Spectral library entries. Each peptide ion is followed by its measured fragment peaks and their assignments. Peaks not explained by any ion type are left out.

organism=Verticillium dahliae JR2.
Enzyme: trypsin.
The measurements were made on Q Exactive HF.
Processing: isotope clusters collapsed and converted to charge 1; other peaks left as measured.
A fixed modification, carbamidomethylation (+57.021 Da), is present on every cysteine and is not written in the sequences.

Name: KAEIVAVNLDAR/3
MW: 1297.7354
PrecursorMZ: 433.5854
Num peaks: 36
112.087 22 Imm-R-NH3
143.118 110 int. VA-CO
158.092 73 y1-NH3
171.113 48 int. VA
172.145 17 a2
175.119 236 y1
182.128 26 b2-H2O
183.113 61 b2-NH3
200.140 108 b2
201.087 18 int. AE
214.118 58 int. VN
228.133 25 int. NL
229.129 53 y2-NH3
243.134 23 int. EI
246.156 999 y2
285.157 24 int. AVN
311.171 50 b3-H2O
314.170 28 int. AEI
329.182 53 b3
344.157 26 y3-NH3
361.183 267 y3
413.238 53 int. AEIV
414.271 57 a4
424.259 15 b4-H2O
442.268 197 b4
474.266 160 y4
541.335 174 b5
571.283 140 y5-NH3
584.377 58 a6
588.310 523 y5
594.361 13 b6-H2O
612.371 346 b6
670.350 28 y6-NH3
687.376 95 y6
741.385 49 y7-NH3
758.409 49 y7
How sure: 99%

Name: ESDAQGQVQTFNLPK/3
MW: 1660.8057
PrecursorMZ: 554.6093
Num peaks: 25
120.081 133 Imm-F
129.103 120 y1-H2O
130.086 69 y1-NH3
147.113 87 y1
186.087 394 int. QG
199.072 100 b2-H2O
200.103 96 int. AQ
221.129 85 int. TF-CO
226.156 211 y2-H2O
244.166 999 y2
249.123 70 int. TF
262.118 93 int. FN
314.099 371 b3-H2O
332.110 81 b3
357.250 83 y3
363.165 134 int. TFN
385.137 398 b4-H2O
402.161 92 int. SDAQ
403.147 94 b4
471.294 116 y4
513.194 94 b5-H2O
618.358 95 y5
719.411 492 y6
830.440 362 y7-NH3
847.463 225 y7
How sure: 99%

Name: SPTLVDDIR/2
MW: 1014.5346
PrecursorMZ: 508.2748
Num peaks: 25
72.081 152 Imm-V
74.061 170 Imm-T
86.097 780 Imm-L/I
88.041 19 Imm-D
157.097 415 a2
171.112 69 int. PT-CO
175.119 147 y1
181.097 38 int. PT-H2O
185.092 254 b2
187.144 199 int. TL-CO
197.129 76 int. TL-H2O
199.108 99 int. PT
215.140 127 int. TL
268.129 187 b3-H2O
286.140 117 b3
288.203 999 y2
312.191 37 int. PTL
371.231 21 a4
381.211 28 b4-H2O
399.221 21 b4
403.230 93 y3
518.258 122 y4
617.326 395 y5
730.411 263 y6
831.460 248 y7
How sure: 99%

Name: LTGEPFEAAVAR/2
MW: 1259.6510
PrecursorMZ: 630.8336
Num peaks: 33
102.055 61 Imm-E
120.081 186 Imm-F
131.081 18 int. TG-CO
141.066 14 int. TG-H2O
143.118 40 int. AV-CO
159.076 94 int. TG
171.113 15 int. AV
175.119 103 y1
187.071 76 int. GE
187.144 279 a2
197.129 81 b2-H2O
215.139 318 b2
217.134 85 int. PF-CO
245.129 85 int. PF
246.157 33 y2
254.150 237 b3-H2O
270.109 13 int. TGE-H2O
272.160 44 b3
288.119 99 int. TGE
345.225 30 y3
373.207 87 y7-H2O²⁺
374.171 39 int. EPF
383.191 28 b4-H2O
401.203 47 b4
416.261 59 y4
445.210 13 int. PFEA
487.299 124 y5
516.245 29 int. PFEAA
616.344 136 y6
763.412 94 y7
860.463 999 y8
1046.524 218 y10
1147.570 16 y11
How sure: 99%

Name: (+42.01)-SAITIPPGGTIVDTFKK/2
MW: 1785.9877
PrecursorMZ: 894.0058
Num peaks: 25
129.102 86 y1-H2O
130.087 22 y1-NH3
147.113 29 y1
155.081 11 int. PG
183.077 72 b2-H2O
187.144 13 int. IT-CO
197.129 53 int. IT-H2O
198.087 12 int. GGT-H2O
201.087 27 b2
215.139 43 int. IT
216.098 19 int. GGT
275.207 16 y2
286.176 129 a3
314.170 204 b3
397.208 999 b4-H2O
415.219 272 b4
510.293 154 b5-H2O
523.325 29 y4
638.351 22 y5
1065.596 92 y10
1162.646 134 y11
1241.685 114 y12-H2O
1259.699 765 y12
1372.774 29 y13
1473.818 28 y14
How sure: 90%

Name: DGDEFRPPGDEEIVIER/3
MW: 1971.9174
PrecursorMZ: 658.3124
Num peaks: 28
145.061 252 a2
158.092 25 y1-NH3
173.056 439 b2
175.119 430 y1
185.165 115 int. IV-CO
213.159 39 int. IV
215.139 28 int. EI-CO
217.082 51 int. DE-CO
243.133 43 int. EI
245.076 152 int. DE
270.072 117 b3-H2O
288.083 545 b3
304.165 131 y2
367.161 106 int. PPGD
400.217 38 y3-NH3
415.207 43 int. EFR-H2O
417.126 28 b4
417.246 576 y3
433.218 90 int. EFR
516.314 999 y4
629.399 534 y5
702.291 34 b6-H2O
703.275 24 b6-NH3
720.292 207 b6
758.438 239 y6
887.482 36 y7
1253.627 180 y11
1556.814 279 y13
How sure: 99%